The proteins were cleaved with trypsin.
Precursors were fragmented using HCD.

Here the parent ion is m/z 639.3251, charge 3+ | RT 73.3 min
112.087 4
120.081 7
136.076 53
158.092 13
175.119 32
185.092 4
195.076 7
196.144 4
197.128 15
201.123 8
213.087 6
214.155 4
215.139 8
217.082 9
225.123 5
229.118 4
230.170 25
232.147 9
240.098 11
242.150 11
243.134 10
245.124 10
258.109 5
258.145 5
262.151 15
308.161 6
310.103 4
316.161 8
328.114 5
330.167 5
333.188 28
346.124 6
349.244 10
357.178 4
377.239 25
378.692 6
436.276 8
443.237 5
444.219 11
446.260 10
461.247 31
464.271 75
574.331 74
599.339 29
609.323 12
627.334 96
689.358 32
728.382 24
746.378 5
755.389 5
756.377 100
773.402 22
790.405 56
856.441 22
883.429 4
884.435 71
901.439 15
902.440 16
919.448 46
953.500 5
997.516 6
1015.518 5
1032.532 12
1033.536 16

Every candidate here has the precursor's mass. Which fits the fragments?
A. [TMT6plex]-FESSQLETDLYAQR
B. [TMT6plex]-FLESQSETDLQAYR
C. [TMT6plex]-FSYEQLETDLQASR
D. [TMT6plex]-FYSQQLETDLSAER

(C)

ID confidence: 99%
Peak assignments: 112.087 is immonium R-NH3; 120.081 is immonium F; 136.076 is immonium Y; 158.092 is y1-NH3; 175.119 is y1; 201.123 is int(DL-CO); 214.155 is int(QL-CO); 215.139 is int(LE-CO); 217.082 is int(TD); 225.123 is int(LE-H2O); 229.118 is int(DL); 230.170 is tag ion; 240.098 is int(EQ-H2O); 242.150 is int(QL); 243.134 is int(LE); 245.124 is y2-NH3; 258.109 is int(EQ); 262.151 is y2; 316.161 is y3-NH3; 328.114 is int(ETD-H2O); 330.167 is int(TDL); 333.188 is y3; 346.124 is int(ETD); 349.244 is a1; 357.178 is int(DLQ); 377.239 is b1; 436.276 is a2; 443.237 is y4-H2O; 444.219 is y4-NH3; 446.260 is b2-H2O; 461.247 is y4; 464.271 is b2; 574.331 is y5; 599.339 is a3; 609.323 is b3-H2O; 627.334 is b3; 689.358 is y6; 728.382 is a4; 756.377 is b4; 790.405 is y7; 856.441 is a5; 884.435 is b5; 901.439 is y8-H2O; 902.440 is y8-H2O isotope; 919.448 is y8; 997.516 is b6; 1032.532 is y9; 1033.536 is y9 isotope